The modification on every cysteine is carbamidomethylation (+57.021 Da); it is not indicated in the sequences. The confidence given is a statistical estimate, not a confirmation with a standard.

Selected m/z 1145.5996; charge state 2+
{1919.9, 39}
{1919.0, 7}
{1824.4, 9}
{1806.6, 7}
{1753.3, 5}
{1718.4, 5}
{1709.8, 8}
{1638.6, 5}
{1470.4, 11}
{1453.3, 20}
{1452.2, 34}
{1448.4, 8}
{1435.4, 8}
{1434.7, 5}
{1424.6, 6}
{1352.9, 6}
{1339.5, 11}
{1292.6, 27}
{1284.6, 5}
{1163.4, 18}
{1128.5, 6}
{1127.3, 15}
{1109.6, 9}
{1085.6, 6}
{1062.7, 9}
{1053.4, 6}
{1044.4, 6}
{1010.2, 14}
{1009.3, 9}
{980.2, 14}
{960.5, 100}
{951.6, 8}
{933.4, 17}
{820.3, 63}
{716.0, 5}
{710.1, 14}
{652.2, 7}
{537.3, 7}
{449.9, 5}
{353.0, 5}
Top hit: LASVPLFNGVETELPADASFGR (good)
Molecular formula: C103H160N26O33
Cleavages seen: 12 of 21
Protein: Glycosyl hydrolase family 98 putative carbohydrate binding module (Amuc_1438, B2UKY7)
Protein positions: 302-323
Observed mass: 2289.185 Da
Order not shown by the fragments: L1-A2, P5-L6, F7-N8, G9-V10, P15-A16, A18-R22
Fragment ions:
| m/z | ion |
|---|---|
| 353.0 | b4-H2O |
| 537.3 | y5 |
| 652.2 | y6 |
| 716.0 | y14-H2O^2 |
| 820.3 | y8 |
| 933.4 | y9 |
| 951.6 | y18-H2O^2 |
| 960.5 | y18^2 |
| 1010.2 | y19^2 |
| 1053.4 | y20^2 |
| 1062.7 | y10 |
| 1109.6 | b11-H2O |
| 1127.3 | b11 |
| 1163.4 | y11 |
| 1292.6 | y12 |
| 1339.5 | b13-H2O |
| 1448.4 | y14 |
| 1638.6 | b16 |
| 1709.8 | y16 |
| 1919.9 | y18 |

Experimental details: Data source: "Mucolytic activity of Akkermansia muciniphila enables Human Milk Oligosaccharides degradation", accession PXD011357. The sample originates from Akkermansia muciniphila ATCC BAA-835. Sample conditions: strain: Muc T (ATCC BAA-835); material: cells; genotype: wild type; medium: basal medium with 0.5% purified mucin; time: 15 h. Proteins were proteolysed with trypsin. For these measurements the instrument was LTQ Orbitrap and fragmentation was done by CID. MS2 resolution: low (0.5 m/z tolerance).